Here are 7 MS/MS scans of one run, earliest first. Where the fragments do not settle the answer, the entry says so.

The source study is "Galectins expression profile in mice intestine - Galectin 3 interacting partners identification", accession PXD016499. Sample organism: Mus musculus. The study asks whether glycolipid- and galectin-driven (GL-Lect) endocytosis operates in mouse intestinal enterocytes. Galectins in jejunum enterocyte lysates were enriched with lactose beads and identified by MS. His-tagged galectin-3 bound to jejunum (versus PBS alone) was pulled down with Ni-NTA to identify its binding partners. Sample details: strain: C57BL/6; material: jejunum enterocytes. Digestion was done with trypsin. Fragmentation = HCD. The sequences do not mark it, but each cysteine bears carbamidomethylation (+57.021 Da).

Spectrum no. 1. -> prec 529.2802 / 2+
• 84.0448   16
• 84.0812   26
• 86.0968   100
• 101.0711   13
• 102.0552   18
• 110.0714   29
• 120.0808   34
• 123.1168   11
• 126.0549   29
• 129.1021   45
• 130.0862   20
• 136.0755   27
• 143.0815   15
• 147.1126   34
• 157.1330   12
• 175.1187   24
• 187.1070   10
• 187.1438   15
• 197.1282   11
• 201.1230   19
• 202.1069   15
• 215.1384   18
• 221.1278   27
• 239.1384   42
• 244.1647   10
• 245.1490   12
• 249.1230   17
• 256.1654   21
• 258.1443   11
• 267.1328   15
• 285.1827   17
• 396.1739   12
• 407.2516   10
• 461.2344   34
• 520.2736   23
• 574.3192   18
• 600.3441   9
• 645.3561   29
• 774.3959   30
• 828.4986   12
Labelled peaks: 84.0448 [imm E-H2O]; 84.0812 [imm K-NH3]; 86.0968 [imm L/I]; 101.0711 [imm Q]; 102.0552 [imm E]; 129.1021 [y1-H2O]; 130.0862 [y1-NH3]; 143.0815 [a1]; 147.1126 [y1]; 256.1654 [a2]; 258.1443 [y2-H2O]; 267.1328 [b2-NH3]; 396.1739 [b3-NH3]; 461.2344 [y4]; 520.2736 [parent-H2O 2+]; 574.3192 [y5]; 645.3561 [y6]; 774.3959 [y7]
Interpretation: (ac)-QLEALGQEK
Confidence: 0.70
Neutral mass: 1056.546 Da

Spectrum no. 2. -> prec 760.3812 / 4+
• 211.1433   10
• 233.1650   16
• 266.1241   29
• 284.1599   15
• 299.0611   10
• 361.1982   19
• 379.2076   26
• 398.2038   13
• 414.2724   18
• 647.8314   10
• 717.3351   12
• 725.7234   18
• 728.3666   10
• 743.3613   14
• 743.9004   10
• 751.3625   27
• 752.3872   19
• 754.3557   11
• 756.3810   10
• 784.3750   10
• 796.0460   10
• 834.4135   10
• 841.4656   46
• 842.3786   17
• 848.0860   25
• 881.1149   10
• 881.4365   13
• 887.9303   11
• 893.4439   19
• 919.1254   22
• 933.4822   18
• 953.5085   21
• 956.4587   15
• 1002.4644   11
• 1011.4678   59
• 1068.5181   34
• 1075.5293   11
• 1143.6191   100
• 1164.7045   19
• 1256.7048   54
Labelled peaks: 284.1599 [b2]; 398.2038 [b3]; 414.2724 [y4]; 647.8314 [y12 2+]; 717.3351 [y19 3+]; 796.0460 [y21 3+]; 848.0860 [y23 3+]; 881.1149 [y24 3+]; 887.9303 [y16 2+]; 919.1254 [y25 3+]; 953.5085 [y9]; 956.4587 [y17 2+]; 1075.5293 [y19 2+]
Interpretation: (ac)-LQNVGVHVTHHHVEDGFHGTFSFPGLK
Confidence: 0.25
Neutral mass: 3037.496 Da

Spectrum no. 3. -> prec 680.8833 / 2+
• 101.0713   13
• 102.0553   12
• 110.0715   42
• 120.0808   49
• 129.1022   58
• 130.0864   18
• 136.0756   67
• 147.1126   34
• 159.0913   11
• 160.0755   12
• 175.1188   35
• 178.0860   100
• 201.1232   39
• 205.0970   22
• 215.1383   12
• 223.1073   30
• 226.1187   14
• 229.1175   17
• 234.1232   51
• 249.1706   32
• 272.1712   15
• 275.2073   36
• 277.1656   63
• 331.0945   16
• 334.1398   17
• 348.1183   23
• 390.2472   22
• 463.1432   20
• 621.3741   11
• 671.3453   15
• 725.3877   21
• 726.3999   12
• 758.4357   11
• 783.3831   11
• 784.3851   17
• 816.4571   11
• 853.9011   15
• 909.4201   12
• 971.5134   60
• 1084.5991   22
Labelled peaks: 101.0713 [imm Q]; 102.0553 [imm E]; 110.0715 [imm H]; 175.1188 [y1]; 249.1706 [a2]; 277.1656 [b2]; 390.2472 [b3]; 816.4571 [b7]; 971.5134 [y8]; 1084.5991 [y9]
Interpretation: (+26)-IHLPETVEQLR
Confidence: 0.30
Neutral mass: 1359.752 Da

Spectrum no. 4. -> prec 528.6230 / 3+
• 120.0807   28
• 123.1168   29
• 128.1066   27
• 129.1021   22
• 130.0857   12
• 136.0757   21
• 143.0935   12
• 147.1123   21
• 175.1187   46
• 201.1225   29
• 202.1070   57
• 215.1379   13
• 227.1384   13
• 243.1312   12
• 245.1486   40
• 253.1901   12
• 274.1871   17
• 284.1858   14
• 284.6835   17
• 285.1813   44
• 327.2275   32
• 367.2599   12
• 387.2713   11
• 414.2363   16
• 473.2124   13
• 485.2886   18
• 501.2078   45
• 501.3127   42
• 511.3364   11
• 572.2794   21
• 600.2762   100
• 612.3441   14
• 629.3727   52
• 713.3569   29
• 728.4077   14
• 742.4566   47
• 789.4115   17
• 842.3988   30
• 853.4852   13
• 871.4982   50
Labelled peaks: 136.0757 [imm Y]; 175.1187 [y1]; 215.1379 [int. IE-CO]; 243.1312 [int. IE]; 274.1871 [y2]; 387.2713 [y3]; 473.2124 [a4]; 501.2078 [b4]; 501.3127 [y4]; 572.2794 [a5]; 600.2762 [b5]; 612.3441 [y5-NH3]; 629.3727 [y5]; 713.3569 [b6]; 742.4566 [y6]; 842.3988 [b7]; 853.4852 [y7-H2O]; 871.4982 [y7]
Interpretation: (ac)-HTGYVIELQNIVR
Confidence: 0.80
Neutral mass: 1582.847 Da

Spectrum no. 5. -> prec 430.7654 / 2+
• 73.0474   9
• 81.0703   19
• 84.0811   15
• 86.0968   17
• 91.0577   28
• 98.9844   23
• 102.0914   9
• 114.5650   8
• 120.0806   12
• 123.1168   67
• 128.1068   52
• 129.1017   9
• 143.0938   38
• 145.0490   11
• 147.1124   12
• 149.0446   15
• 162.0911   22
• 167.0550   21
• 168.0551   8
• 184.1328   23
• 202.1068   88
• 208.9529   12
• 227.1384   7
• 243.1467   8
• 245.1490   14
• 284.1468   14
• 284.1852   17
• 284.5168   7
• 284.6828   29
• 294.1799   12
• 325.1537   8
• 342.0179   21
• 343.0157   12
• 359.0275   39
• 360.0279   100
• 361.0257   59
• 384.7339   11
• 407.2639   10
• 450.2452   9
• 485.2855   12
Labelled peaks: 84.0811 [imm K-NH3]; 86.0968 [imm L/I]; 120.0806 [imm F]; 128.1068 [a1]; 129.1017 [y1-H2O]; 147.1124 [y1]; 294.1799 [y2]; 407.2639 [y3]
Interpretation: (ac)-LNAILFK
Confidence: 0.35
Neutral mass: 859.516 Da

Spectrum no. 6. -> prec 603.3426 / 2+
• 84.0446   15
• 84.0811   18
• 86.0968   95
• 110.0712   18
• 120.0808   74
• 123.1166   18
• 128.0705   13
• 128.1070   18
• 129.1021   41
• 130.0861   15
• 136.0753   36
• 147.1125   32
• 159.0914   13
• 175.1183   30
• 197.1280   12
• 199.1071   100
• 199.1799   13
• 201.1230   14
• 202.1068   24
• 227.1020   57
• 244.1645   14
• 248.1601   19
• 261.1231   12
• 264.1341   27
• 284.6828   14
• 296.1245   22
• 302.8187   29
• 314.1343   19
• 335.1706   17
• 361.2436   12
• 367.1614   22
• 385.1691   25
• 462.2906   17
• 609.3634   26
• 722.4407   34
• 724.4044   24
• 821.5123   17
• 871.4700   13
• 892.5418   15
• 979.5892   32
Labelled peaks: 84.0446 [imm E-H2O]; 84.0811 [imm K-NH3]; 86.0968 [imm L/I]; 120.0808 [imm F]; 128.0705 [a1]; 129.1021 [y1-H2O]; 130.0861 [y1-NH3]; 147.1125 [y1]; 199.1071 [a2]; 227.1020 [b2]; 248.1601 [y2]; 296.1245 [b3-H2O]; 314.1343 [b3]; 361.2436 [y3]; 367.1614 [b4-H2O]; 385.1691 [b4]; 462.2906 [y4]; 609.3634 [y5]; 722.4407 [y6]; 821.5123 [y7]; 892.5418 [y8]; 979.5892 [y9]
Interpretation: (+26)-EASAVLFTITK
Confidence: 0.90
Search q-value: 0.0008
Taxon: Mus musculus
Neutral mass: 1204.671 Da

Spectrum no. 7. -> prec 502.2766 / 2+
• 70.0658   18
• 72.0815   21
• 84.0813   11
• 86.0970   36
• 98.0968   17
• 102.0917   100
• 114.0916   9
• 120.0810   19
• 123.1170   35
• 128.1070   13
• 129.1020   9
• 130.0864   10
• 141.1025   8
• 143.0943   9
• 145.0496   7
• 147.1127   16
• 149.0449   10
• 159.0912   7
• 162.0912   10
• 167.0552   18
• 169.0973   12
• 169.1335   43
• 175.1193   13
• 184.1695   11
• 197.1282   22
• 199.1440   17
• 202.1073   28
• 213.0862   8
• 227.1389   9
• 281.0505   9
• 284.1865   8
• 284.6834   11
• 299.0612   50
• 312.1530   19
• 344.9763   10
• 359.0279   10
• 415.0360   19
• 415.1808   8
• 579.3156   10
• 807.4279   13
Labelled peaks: 72.0815 [imm V]; 84.0813 [imm K-NH3]; 86.0970 [imm L/I]; 98.0968 [a1]; 120.0810 [imm F]; 129.1020 [y1-H2O]; 130.0864 [y1-NH3]; 147.1127 [y1]; 169.1335 [a2]; 197.1282 [b2]; 312.1530 [b3]; 415.1808 [int. DLAD]; 579.3156 [y5]; 807.4279 [y7]
Interpretation: (+26)-VADLADFVK
Confidence: 0.85
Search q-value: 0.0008
Taxon: Mus musculus
Neutral mass: 1002.539 Da